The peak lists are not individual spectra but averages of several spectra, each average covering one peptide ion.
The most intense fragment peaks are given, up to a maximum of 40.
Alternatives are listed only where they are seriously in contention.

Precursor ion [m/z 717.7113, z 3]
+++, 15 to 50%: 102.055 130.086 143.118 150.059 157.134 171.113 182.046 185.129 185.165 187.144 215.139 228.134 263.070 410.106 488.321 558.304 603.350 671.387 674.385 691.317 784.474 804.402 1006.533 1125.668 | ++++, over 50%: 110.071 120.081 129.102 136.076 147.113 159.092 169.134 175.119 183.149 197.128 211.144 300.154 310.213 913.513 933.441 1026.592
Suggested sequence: Q(-17.03)VQHSQLELVANFADISLR (confidence 0.90)
Mods: cyclisation to pyroglutamate on Q1; Elemental formula: C95H151N27O30; Monoisotopic mass: 2150.1120 Da; Intensity explained: 35%; Cleavages seen: 8 of 18
Fragment matches: 175.119 is y1, 120.081 is Imm-F, 300.154 is int ADI, 933.441 is b8, 110.071 is Imm-H, 102.055 is Imm-E, 674.385 is y6, 691.317 is b6, 804.402 is b7, 488.321 is y4, 603.350 is y5, 1006.533 is y9

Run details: This one is from Escherichia coli. For these spectra the fragmentation method was HCD.